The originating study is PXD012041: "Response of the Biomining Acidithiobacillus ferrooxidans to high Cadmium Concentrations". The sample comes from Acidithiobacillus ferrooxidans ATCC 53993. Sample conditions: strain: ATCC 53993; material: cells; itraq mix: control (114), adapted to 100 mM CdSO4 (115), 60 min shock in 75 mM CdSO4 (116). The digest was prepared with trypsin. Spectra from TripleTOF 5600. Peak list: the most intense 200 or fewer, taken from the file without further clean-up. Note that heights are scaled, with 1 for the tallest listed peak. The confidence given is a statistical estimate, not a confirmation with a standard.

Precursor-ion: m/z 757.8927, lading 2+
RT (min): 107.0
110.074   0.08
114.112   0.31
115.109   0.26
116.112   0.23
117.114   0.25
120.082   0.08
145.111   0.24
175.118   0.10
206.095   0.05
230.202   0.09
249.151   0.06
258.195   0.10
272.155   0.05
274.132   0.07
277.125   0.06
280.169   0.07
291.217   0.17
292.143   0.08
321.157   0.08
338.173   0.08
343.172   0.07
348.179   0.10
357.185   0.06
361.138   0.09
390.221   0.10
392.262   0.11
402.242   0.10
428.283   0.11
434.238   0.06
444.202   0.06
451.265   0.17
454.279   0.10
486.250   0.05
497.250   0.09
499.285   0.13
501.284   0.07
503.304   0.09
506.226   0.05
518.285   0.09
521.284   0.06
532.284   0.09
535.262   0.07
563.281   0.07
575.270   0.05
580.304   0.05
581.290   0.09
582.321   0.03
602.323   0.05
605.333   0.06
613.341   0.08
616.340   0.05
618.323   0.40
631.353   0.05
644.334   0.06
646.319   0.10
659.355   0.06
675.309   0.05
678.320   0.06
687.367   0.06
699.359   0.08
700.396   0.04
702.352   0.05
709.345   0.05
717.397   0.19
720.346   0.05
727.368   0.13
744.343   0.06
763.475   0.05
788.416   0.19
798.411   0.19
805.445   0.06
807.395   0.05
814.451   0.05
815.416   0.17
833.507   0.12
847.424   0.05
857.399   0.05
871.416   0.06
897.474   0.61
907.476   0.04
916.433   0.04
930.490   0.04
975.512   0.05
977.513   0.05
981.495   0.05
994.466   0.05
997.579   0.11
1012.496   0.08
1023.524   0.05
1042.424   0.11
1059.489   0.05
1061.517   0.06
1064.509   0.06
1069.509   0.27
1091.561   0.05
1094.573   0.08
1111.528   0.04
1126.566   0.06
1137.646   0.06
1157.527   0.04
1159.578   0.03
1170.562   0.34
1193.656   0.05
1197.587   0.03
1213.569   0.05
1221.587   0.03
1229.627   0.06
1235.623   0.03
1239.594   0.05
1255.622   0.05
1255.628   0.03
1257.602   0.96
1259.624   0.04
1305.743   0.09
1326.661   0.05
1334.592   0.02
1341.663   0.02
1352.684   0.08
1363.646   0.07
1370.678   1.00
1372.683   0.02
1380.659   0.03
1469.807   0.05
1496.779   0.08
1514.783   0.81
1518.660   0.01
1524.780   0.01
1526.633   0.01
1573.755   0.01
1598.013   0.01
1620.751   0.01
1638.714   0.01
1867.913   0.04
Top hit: (itraq4)-LSTGDVAFELYR (confident, 99%)
PTMs: an iTRAQ 4-plex tag on the N-terminus
Mass error: -12.5 ppm
Matched intensity: 46%
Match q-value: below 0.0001
Protein match: Glycine cleavage system protein H (DN052_09100, A0A2W1K240)
Protein positions: 122-133
Measured neutral mass: 1513.771 Da
Stretches of unproven order: none
Matched peaks: {"114.112": "tag reporter", "115.109": "tag reporter", "116.112": "tag reporter", "117.114": "tag reporter", "120.082": "F immonium", "175.118": "y1+", "230.202": "a1+", "258.195": "b1+", "321.157": "y2-NH3+", "338.173": "y2+", "434.238": "y3-NH3+", "451.265": "y3+", "503.304": "b4+", "535.262": "y9++", "563.281": "y4-NH3+", "580.304": "y4+", "618.323": "b5+", "717.397": "b6+", "727.368": "y5+", "788.416": "b7+", "798.411": "y6+", "897.474": "y7+", "1012.496": "y8+", "1069.509": "y9+", "1170.562": "y10+", "1239.594": "y11-H2O+", "1257.602": "y11+", "1514.783": "precursor+"}